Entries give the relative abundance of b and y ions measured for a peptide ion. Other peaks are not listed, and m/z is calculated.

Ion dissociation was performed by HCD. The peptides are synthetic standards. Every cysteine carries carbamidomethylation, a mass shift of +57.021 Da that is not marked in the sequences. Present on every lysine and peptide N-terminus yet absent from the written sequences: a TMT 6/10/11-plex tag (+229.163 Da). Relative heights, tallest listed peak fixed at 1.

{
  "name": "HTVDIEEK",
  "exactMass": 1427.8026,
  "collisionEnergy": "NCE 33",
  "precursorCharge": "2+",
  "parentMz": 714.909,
  "mz": [1062.59,682.37,747.45,367.23,961.54,376.28,862.47,505.32,468.28,634.36,1053.54,567.35,924.50,795.46],
  "intensity": [1.00,0.96,0.77,0.76,0.51,0.49,0.46,0.38,0.35,0.31,0.30,0.26,0.21,0.11],
  "ann": ["y7","b4","y4","b1","y6","y1","y5","y2","b2","y3","b7","b3","b6","b5"]
}

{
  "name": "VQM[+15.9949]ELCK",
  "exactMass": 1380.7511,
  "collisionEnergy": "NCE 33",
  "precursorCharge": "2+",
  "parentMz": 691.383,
  "mz": [329.24,457.30,376.28,536.31,649.39,778.43,733.38,1053.53,604.33,846.46,925.47,527.27,1006.49],
  "intensity": [1.00,0.40,0.34,0.31,0.27,0.13,0.09,0.08,0.06,0.04,0.04,0.03,0.02],
  "ann": ["b1","b2","y1","y2","y3","y4","b4","y6","b3","b5","y5","y6²⁺","b6"]
}

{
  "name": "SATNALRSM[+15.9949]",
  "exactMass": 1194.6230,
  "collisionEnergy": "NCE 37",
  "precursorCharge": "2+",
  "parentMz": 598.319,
  "mz": [674.37,787.45,472.28,603.33,515.80,253.09,317.20,489.29,166.05,388.24,808.40,879.44,707.35,593.31,409.19],
  "intensity": [1.00,0.59,0.57,0.57,0.25,0.15,0.15,0.15,0.14,0.14,0.05,0.05,0.04,0.03,0.02],
  "ann": ["b5","b6","b7²⁺","b4","b8²⁺","y2","b1","b3","y1","b2","y7","y8","y6","y5","y3"]
}

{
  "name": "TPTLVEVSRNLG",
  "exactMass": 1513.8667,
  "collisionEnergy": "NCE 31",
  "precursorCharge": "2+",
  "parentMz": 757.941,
  "mz": [331.22,1184.66,606.86,720.42,870.51,645.37,642.40,741.47,774.41,873.48,969.58,592.84,986.56,546.30,189.12,529.32,1087.61,1056.61],
  "intensity": [1.00,0.81,0.25,0.24,0.19,0.16,0.11,0.11,0.10,0.10,0.08,0.05,0.05,0.04,0.03,0.03,0.03,0.02],
  "ann": ["b1","y11","b9²⁺","b11²⁺","b6","y6","b4","b5","y7","y8","b7","y11²⁺","y9","y5","y2","b3","y10","b8"]
}

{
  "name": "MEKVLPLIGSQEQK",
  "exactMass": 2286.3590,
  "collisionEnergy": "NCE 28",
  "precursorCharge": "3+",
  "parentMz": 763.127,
  "mz": [530.34,635.40,691.95,905.49,473.79,1228.71,504.33,614.86,633.38,720.46,376.28,578.86,761.44,828.00,848.47,892.52,1018.57,1059.66,424.26,509.79,490.25,946.58,361.21,453.25,671.40,899.56,956.55,1131.66,847.51,964.09,1269.80,1382.88],
  "intensity": [1.00,0.46,0.45,0.26,0.22,0.15,0.14,0.14,0.14,0.14,0.11,0.08,0.07,0.07,0.07,0.07,0.07,0.07,0.04,0.04,0.03,0.03,0.02,0.02,0.02,0.02,0.02,0.02,0.01,0.01,0.01,0.01],
  "ann": ["b5²⁺","b7²⁺","b8²⁺","y6","b4²⁺","y9","y2","y9²⁺","y3","b9²⁺","y1","b6²⁺","y4","b11²⁺","y5","b12²⁺","y7","b5","b3²⁺","y7²⁺","b2","b4","b1","y6²⁺","y10²⁺","y12²⁺","b13²⁺","y8","b3","y13²⁺","b7","b8"]
}

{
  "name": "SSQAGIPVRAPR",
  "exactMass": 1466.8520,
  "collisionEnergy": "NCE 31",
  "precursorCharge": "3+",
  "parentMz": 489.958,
  "mz": [660.35,348.22,773.44,695.43,532.29,175.12,647.38,576.34,343.21,563.33,603.33,272.17,317.20,468.79,433.27,532.82,598.85,404.76,598.38,865.54,499.31],
  "intensity": [1.00,0.44,0.32,0.23,0.21,0.18,0.14,0.12,0.10,0.10,0.09,0.06,0.05,0.05,0.04,0.04,0.04,0.03,0.02,0.02,0.01],
  "ann": ["b5","y6²⁺","b6","y6","b3","y1","b11²⁺","y11²⁺","y3","b9²⁺","b4","y2","b1","y9²⁺","y8²⁺","y10²⁺","b10²⁺","y7²⁺","y5","y8","y4"]
}

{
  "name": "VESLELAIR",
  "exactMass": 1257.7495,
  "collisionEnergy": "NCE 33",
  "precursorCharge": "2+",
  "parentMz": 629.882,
  "mz": [787.44,175.12,971.56,900.52,930.53,472.32,801.48,329.24,1084.65,458.28,658.40,545.31,601.37],
  "intensity": [1.00,0.76,0.76,0.47,0.47,0.35,0.35,0.29,0.29,0.24,0.24,0.12,0.12],
  "ann": ["b5","y1","b7","b6","y8","y4","y7","b1","b8","b2","b4","b3","y5"]
}

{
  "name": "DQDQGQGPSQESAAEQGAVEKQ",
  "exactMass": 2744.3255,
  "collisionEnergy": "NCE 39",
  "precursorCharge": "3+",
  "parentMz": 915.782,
  "mz": [588.28,901.42,633.38,504.33,716.34,860.50,958.44,732.45,773.36,345.20,473.26,803.48,988.56,1117.61,147.08,1142.53,1188.64,1270.59,1399.63],
  "intensity": [1.00,0.78,0.59,0.56,0.55,0.55,0.52,0.36,0.35,0.33,0.27,0.17,0.15,0.11,0.10,0.09,0.07,0.06,0.03],
  "ann": ["b3","b6","y3","y2","b4","y6","b7","y4","b5","b1","b2","y5","y7","y8","y1","b9","y9","b10","b11"]
}